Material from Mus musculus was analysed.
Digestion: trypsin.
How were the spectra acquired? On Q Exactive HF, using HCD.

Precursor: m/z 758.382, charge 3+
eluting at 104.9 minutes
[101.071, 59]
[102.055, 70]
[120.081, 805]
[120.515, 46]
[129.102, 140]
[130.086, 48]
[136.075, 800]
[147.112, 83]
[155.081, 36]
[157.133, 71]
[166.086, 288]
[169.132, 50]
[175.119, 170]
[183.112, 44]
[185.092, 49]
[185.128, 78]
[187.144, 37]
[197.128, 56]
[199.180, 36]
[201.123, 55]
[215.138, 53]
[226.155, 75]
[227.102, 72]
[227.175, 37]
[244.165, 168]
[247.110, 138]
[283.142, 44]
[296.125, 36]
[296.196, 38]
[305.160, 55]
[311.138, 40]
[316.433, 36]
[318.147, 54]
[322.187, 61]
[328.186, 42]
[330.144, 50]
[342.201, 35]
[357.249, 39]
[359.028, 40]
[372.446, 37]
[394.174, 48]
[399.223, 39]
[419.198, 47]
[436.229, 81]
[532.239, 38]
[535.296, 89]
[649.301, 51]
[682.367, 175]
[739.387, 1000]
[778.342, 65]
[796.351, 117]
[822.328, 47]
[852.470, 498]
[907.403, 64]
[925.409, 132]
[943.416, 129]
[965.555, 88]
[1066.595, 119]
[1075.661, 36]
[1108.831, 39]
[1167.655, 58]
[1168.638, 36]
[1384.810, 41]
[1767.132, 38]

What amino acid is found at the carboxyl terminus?
Arginine, R.

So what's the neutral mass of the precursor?
Take the m/z, subtract 1.00728, multiply what remains by 3, and you get 2272.124 Da.

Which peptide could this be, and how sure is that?
VM[+15.9949]ATFTEFYTTLLGFVNFR
Assignment confidence: 99%

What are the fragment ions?
E immonium at 102.055 | F immonium at 120.081 | Y immonium at 136.075 | y1 at 175.119 | b2-CH4SO at 183.112 | int(TL-CO) at 187.144 | int(TL-H2O) at 197.128 | int(LL-CO) at 199.180 | int(TL) at 215.138 | int(LL) at 227.175 | b2 at 247.110 | int(FY-CO) at 283.142 | y2-NH3 at 305.160 | int(FY) at 311.138 | b3 at 318.147 | y2 at 322.187 | b4 at 419.198 | y3 at 436.229 | y4 at 535.296 | b6-H2O at 649.301 | y5 at 682.367 | y6 at 739.387 | b7-H2O at 778.342 | b7 at 796.351 | y7 at 852.470 | b8-H2O at 925.409 | b8 at 943.416 | y8 at 965.555 | y9 at 1066.595 | y10 at 1167.655

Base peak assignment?
m/z 739.387 is due to y6, that is, the last 6 residues (GFVNFR), charge 1+.

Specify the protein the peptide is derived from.
Pescadillo homolog (Pes1, Q9EQ61), residues 219 to 237.

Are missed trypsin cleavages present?
No, none.

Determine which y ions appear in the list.
y1, y2, y3, y4, y5, y6, y7, y8, y9 and y10.